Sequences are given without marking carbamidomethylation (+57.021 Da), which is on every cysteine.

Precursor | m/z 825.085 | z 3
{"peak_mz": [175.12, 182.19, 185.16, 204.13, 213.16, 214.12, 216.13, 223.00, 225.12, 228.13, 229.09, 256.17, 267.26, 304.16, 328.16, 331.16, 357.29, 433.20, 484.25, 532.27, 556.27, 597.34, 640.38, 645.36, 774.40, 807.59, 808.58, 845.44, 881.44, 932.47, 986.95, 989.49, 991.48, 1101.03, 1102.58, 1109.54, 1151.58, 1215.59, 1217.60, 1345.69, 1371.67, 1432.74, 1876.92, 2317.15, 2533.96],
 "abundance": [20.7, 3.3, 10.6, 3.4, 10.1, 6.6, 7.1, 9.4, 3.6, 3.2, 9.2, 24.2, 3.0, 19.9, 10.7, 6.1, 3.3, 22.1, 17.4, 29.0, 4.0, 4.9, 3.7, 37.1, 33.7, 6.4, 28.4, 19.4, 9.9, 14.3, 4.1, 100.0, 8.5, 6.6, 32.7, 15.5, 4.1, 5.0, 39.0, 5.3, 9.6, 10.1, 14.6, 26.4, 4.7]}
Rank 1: (+43.01)-IVNNLDDLTSKDLGSAELVEER [80%] or anything else [20%]
Explained peaks:
  175.12 y1
  304.16 y2
  433.20 y3
  532.27 y4
  645.36 y5
  774.40 y6
  845.44 y7
  932.47 y8
  989.49 y9
  1102.58 y10
  1217.60 y11
  1345.69 y12
  1432.74 y13
  881.44 y16++
  1876.92 y17
  1109.54 y20++
  2317.15 y21
  256.17 b2
  484.25 b4
  597.34 b5
  1371.67 b12
  1101.03 y20-NH3++
  185.16 internal LV-CO
  213.16 internal LV
  214.12 internal VN
  216.13 internal SK
  228.13 internal NL
  229.09 internal NN
  328.16 internal VNN
  331.16 internal SKD

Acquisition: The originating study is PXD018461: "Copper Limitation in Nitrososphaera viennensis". Sampled organism(s): Nitrososphaera viennensis EN76. Experimental condition: strain: EN76; material: cells; treatment: copper limitation (TETA chelator); time: 13 days; extract: TRIzol protein extract. enzyme=trypsin. The experiment used Q Exactive Plus as its mass spectrometer. These are deconvoluted peaks, so an ion of higher charge, the precursor included, can appear at its 1+ m/z.